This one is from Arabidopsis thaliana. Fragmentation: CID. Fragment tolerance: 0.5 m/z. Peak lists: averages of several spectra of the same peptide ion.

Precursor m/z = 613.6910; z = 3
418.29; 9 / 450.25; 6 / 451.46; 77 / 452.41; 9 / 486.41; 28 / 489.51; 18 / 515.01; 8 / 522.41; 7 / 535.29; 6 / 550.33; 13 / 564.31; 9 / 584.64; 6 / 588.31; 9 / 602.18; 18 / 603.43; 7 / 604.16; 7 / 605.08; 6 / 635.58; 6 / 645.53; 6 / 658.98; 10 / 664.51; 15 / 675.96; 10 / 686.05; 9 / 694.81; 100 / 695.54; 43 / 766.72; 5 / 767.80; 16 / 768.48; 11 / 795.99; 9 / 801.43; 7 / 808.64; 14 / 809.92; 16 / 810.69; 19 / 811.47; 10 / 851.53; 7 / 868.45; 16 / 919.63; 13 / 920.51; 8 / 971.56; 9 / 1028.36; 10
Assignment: [iTRAQ8plex]-ALPGDNVGFNVK[iTRAQ8plex]
Match confidence: 0.99
Mods: an iTRAQ 8-plex tag on the N-terminus and an iTRAQ 8-plex tag on K12
Molecular formula: C69[13C]14H135N21[15N]2O23
Theoretical neutral mass: 1838.0512 Da
Explained intensity: 56%
Backbone bonds with an ion: 6 of 11
Annotation: y1 (451.46); y2 (550.33); y3 (664.51); y5 (868.45); y10++ (675.96); b2 (489.51); b7 (971.56); b7++ (486.41); b8 (1028.36); b8++ (515.01); b9++ (588.31); b10++ (645.53); b11++ (694.81); y5-NH3 (851.53); b11-H2O++ (686.05); y1 isotope (452.41)